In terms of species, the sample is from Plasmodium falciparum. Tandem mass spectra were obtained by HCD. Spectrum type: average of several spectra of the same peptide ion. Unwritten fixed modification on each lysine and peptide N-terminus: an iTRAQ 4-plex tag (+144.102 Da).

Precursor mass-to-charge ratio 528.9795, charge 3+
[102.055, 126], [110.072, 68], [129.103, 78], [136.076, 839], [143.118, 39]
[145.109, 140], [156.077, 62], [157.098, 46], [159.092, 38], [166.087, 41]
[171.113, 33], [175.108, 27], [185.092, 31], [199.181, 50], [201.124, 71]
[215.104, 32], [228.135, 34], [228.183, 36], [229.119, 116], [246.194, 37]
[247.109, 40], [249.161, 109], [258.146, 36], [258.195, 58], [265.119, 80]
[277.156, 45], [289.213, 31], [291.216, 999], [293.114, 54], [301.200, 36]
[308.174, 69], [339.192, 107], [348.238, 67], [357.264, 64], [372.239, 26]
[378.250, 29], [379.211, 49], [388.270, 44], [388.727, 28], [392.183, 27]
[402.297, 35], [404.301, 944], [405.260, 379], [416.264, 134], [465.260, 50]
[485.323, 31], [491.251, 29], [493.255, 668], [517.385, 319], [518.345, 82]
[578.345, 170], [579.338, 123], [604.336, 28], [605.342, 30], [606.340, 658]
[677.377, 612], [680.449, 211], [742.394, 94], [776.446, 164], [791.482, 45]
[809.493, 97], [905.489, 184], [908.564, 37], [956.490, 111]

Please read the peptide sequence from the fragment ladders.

From precursor m/z 528.9795 and charge 3+, the neutral mass comes to 1583.917 Da.

The y series is read from the C-terminus and starts from water plus a proton (19.018):
y1 291.216: +272.198 = K(+144.10)
y2 404.301: +113.085 = L/I
y3 517.385: +113.084 = L/I
y4 680.449: +163.064 = Y
y5 809.493: +129.044 = E
y6 908.564: +99.071 = V
From the final y ion to the whole peptide (MH+): 676.36 = a stretch of undetermined residues

Reading from the N-terminal end, the b series starts at a proton (1.007):
b1 308.174: +307.167 = Y with the terminal +144.10
b2 379.211: +71.037 = A
b3 493.255: +114.044 = N
b4 606.340: +113.085 = L/I
b5 677.377: +71.037 = A
b6 776.446: +99.069 = V
b7 905.489: +129.043 = E

The peptide that matches is YANIAVEYLLK, with a calculated mass of 1583.917 Da. These steps cannot tell L from I.

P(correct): 0.99
Peaks accounted for:
102.055: Imm-E
136.076: Imm-Y
143.118: int(AV-28)
145.109: cleaved tag
171.113: int(AV)
201.124: int(VE-28)
228.135: int(NI)
229.119: int(VE)
249.161: int(YL-28)
265.119: int(EY-28)
277.156: int(YL)
291.216: y1
293.114: int(EY)
308.174: b1
379.211: b2
392.183: int(VEY)
404.301: y2
465.260: a3
493.255: b3
517.385: y3
578.345: a4
606.340: b4
677.377: b5
680.449: y4
776.446: b6
791.482: y5-18
809.493: y5
905.489: b7
908.564: y6